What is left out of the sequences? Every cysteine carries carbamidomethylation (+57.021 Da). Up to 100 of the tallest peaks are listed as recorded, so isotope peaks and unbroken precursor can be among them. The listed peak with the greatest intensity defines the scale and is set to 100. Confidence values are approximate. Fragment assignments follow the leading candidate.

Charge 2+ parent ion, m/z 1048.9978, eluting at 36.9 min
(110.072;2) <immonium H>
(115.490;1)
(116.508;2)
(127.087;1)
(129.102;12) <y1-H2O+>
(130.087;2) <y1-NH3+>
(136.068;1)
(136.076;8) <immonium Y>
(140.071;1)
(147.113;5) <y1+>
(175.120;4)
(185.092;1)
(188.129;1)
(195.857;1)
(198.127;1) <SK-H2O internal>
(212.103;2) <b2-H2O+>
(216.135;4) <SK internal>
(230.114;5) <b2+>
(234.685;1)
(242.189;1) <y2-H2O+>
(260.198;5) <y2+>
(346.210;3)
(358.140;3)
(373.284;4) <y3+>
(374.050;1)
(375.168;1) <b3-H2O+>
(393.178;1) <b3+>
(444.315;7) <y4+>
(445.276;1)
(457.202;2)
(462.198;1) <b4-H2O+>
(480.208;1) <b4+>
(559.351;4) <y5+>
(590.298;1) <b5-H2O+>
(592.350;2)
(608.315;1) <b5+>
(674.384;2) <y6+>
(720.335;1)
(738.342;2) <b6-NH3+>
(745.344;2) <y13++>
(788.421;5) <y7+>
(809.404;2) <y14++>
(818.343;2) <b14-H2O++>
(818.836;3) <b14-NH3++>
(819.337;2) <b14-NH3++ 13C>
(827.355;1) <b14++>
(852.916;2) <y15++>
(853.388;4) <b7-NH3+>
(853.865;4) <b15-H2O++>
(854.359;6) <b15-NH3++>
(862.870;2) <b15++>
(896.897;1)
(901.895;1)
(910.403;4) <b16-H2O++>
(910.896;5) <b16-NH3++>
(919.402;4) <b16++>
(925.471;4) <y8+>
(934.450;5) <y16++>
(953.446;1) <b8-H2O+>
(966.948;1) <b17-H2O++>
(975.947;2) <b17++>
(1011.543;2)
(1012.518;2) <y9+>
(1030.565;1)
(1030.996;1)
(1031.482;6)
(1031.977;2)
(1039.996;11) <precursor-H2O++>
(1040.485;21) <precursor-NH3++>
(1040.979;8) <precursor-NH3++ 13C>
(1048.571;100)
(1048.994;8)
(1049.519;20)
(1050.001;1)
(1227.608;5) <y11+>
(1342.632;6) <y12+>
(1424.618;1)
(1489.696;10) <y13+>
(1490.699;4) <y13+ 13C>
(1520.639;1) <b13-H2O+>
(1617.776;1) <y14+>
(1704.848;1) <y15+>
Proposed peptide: QTYSKFDTNSHNDDALLK (prob. 0.99)
Calculated monoisotopic mass: 2095.9811 Da
Error: -0.0 ppm
Explained intensity: 54%
Cleavages seen: 15 of 17
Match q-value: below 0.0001
Organism: Homo sapiens
Neutral mass: 2095.981 Da

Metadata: organism=Homo sapiens. Experimental condition: material: tumor tissue; clinical group: adamantinomatous craniopharyngioma. The proteins underwent trypsin digestion. For these measurements the instrument was Q Exactive Plus and fragmentation was done by HCD.